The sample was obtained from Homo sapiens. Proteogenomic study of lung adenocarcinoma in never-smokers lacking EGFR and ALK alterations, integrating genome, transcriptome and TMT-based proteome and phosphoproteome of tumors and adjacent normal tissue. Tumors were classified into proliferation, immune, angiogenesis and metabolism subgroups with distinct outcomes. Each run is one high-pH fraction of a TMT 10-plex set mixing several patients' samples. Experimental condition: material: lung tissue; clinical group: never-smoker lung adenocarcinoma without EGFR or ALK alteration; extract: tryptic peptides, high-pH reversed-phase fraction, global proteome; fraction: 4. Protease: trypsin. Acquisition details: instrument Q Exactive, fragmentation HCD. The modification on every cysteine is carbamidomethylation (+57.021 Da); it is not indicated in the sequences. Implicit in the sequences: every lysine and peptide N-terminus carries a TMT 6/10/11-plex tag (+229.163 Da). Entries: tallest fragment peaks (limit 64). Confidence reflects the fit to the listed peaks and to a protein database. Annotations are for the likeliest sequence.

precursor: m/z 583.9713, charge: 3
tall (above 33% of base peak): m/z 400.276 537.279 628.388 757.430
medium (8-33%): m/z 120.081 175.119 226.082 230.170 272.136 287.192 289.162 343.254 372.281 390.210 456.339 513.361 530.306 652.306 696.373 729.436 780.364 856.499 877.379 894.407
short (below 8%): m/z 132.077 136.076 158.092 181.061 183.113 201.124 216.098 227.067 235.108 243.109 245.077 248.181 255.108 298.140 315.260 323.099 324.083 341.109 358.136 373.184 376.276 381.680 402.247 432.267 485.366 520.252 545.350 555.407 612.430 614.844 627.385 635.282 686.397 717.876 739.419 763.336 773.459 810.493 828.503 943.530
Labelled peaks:
mz,ion
175.119,y1
289.162,y2
390.210,y3
537.279,y4
652.306,y5
780.364,y6
894.407,y7
287.192,b1
400.276,b2
513.361,b3
628.388,b4
757.430,b5
856.499,b6
158.092,y1-NH3
272.136,y2-NH3
373.184,y3-NH3
520.252,y4-NH3
635.282,y5-NH3
763.336,y6-NH3
381.680,y6-H2O++
877.379,y7-NH3
739.419,b5-H2O
372.281,a2
485.366,a3
729.436,a5
828.503,a6
216.098,TN internal
227.067,DE-H2O internal
243.109,NQ internal
245.077,DE internal
358.136,NQD internal
120.081,F immonium
230.170,cleaved tag
Top candidate: GLIDEVNQDFTNR (prob. 99%)
Chemical formula: C72[13C]4H121N20[15N]O26 | Monoisotopic mass: 1748.8896 Da | Mass error: +1.4 ppm | Cleavages seen: 12 of 12 | From protein: Fibrinogen alpha chain (FGA, P02671) | Organism: Homo sapiens | Precursor neutral mass: 1748.892 Da